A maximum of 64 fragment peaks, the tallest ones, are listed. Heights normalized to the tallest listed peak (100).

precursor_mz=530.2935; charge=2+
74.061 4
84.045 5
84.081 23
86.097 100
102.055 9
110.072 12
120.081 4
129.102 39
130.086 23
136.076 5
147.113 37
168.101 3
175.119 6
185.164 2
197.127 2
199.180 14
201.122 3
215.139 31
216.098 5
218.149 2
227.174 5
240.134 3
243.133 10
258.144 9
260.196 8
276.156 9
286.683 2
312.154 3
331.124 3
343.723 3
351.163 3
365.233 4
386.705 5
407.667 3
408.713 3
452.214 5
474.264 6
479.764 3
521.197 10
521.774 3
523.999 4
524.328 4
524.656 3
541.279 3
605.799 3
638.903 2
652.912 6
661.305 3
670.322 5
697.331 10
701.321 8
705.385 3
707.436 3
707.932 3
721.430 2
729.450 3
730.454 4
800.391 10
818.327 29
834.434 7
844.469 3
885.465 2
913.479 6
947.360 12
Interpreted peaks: 147.113 = y1 +K, 260.196 = y2 +I, 729.450 = y6, 365.233 = y6^2+, 479.764 = y8^2+ +ND, 216.098 = b2 +TN, 331.124 = b3 +D, 701.321 = b6 +VRD, 351.163 = b6^2+, 800.391 = b7 +V, 913.479 = b8 +I, 129.102 = y1-H2O, 130.086 = y1-NH3, 74.061 = a1, 521.774 = precursor-NH3^2+, 84.081 = immonium K-NH3, 86.097 = immonium L/I
Proposed peptide: TNDVRDVIK, confident
Modifications: none | Formula: C44H78N14O16 | Explained intensity: 50% | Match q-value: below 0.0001 | Protein match: ATPase WRNIP1 (Wrnip1, Q91XU0) | Residues: 297-305 | Protein's organism: Mus musculus | Observed mass: 1058.572 Da

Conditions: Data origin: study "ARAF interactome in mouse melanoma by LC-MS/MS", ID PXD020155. The sample is from Mus musculus. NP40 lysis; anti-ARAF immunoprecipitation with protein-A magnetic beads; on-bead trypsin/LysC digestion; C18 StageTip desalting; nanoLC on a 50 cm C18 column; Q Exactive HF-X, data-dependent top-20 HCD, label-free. Sample conditions: strain: NRAS-mutated mouse melanoma cells; material: cultured melanoma cells; medium: HAM F-12 with 10% fetal bovine serum; extract: anti-ARAF immunoprecipitation, on-bead tryptic digest. The proteins underwent trypsin digestion. Note that the data were acquired on Q Exactive HF-X with HCD fragmentation.